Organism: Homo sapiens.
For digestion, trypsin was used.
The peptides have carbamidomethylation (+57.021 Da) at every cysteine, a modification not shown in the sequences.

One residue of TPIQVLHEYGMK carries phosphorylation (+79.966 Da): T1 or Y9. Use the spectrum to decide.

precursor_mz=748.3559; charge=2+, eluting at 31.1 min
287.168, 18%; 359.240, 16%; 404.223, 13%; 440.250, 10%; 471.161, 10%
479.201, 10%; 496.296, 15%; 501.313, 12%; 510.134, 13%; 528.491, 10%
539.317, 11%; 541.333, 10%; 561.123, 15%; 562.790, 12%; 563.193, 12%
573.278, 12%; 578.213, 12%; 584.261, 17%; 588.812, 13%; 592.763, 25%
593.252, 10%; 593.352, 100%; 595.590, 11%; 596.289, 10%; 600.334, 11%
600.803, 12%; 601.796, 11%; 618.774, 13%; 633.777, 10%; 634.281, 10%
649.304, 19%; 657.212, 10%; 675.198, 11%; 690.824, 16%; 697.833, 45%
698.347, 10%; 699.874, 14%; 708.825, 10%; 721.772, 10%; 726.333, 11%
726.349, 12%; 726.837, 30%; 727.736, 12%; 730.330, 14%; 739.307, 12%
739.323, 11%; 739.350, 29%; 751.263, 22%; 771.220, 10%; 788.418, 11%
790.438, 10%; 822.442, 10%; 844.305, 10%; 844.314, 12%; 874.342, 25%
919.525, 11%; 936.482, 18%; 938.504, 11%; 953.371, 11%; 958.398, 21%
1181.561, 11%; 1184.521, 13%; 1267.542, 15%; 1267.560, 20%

It is on Y9, making the peptide TPIQVLHEY[Phospho]GMK. For y9++ at 592.763, y10++ at 649.304 and y11++ at 697.833, Y9 gives a match and placement on T1 gives none.

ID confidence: 0.99
Explained peaks:
  440.250 b4+
  479.201 y7++
  539.317 b5+
  578.213 y4+
  592.763 y9++
  649.304 y10++
  697.833 y11++
  739.350 precursor-H2O++
  844.305 y6+
  1184.521 y9+